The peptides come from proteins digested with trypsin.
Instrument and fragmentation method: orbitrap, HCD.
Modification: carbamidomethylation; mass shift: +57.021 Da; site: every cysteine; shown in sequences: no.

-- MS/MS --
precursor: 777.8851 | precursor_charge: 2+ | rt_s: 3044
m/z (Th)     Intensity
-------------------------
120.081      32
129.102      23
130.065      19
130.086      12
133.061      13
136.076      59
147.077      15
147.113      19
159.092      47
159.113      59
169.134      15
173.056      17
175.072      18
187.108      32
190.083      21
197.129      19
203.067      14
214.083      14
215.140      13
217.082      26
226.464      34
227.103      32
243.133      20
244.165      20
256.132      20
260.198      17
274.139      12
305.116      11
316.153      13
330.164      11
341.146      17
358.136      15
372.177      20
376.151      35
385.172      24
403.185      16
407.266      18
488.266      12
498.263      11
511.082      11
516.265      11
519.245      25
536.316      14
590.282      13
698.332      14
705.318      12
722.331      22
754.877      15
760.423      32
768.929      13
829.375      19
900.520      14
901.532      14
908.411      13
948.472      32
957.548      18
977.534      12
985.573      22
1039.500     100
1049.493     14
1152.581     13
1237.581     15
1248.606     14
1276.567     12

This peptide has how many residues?
13 residues in total.

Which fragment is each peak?
y5 at 698.332, y6 at 829.375, y8 at 1039.500, y9 at 1152.581, b2 at 187.108, b3 at 274.139, b4 at 403.185, b5 at 516.265, b11 at 1237.581, b3-H2O at 256.132, b4-H2O at 385.172, b5-H2O at 498.263, a2 at 159.113, internal-SEL at 330.164, internal-PIMHQD at 722.331, W immonium at 159.092

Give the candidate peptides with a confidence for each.
SVSELPIMHQDWL
Certainty: 99%

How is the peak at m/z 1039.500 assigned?
m/z 1039.500 is identified as y8, representing the last 8 residues (PIMHQDWL), charge 1+.

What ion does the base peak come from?
m/z 1039.500 is identified as y8, representing the last 8 residues (PIMHQDWL), charge 1+.